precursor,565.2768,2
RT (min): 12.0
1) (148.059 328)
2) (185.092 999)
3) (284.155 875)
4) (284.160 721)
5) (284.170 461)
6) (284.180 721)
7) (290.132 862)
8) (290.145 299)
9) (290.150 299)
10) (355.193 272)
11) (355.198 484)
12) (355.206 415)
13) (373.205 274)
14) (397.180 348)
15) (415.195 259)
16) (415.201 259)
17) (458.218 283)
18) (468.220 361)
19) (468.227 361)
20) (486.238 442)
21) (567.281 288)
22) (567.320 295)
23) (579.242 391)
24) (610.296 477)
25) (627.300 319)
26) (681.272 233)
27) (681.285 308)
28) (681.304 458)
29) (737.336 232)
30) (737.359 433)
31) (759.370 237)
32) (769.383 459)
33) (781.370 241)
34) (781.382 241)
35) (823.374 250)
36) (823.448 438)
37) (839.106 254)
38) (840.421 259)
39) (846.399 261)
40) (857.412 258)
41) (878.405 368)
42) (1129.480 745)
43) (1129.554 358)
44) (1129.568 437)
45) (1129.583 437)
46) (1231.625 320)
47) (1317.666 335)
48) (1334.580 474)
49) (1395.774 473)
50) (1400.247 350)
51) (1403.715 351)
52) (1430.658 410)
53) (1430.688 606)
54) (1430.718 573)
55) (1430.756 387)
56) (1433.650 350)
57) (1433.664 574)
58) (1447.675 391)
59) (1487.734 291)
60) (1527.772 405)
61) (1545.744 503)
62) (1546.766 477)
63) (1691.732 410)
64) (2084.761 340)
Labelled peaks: 290.132 y3, 846.399 y11, 185.092 b2, 284.160 b3, 355.198 b4, 769.383 b10, 840.421 b11, 1129.554 p
Proposed peptides: {"(+42.01)-AAVAGSGAAAAPSS": "good"}
Modified residues: acetylation on the N-terminus
Calculated monoisotopic mass: 1128.5411 Da
Explained intensity: 17%
Taxon: Homo sapiens
Residues the ladder does not order: A1-A2, G5-A10, P12-S14

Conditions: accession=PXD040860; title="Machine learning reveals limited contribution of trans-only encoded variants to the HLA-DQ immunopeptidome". The sample material stems from Homo sapiens. Experimental condition: run type: fraction series; strain: IHW09090; material: HLA-homozygous B lymphoblastoid cells; medium: RPMI with 15% fetal bovine serum and sodium pyruvate; extract: HLA-DQ-bound peptides (SPVL3 antibody affinity eluate); fraction: RP-HPLC fraction 16. The peptides were analyzed without enzymatic digestion. The mass spectrometer used for acquisition was TripleTOF 5600.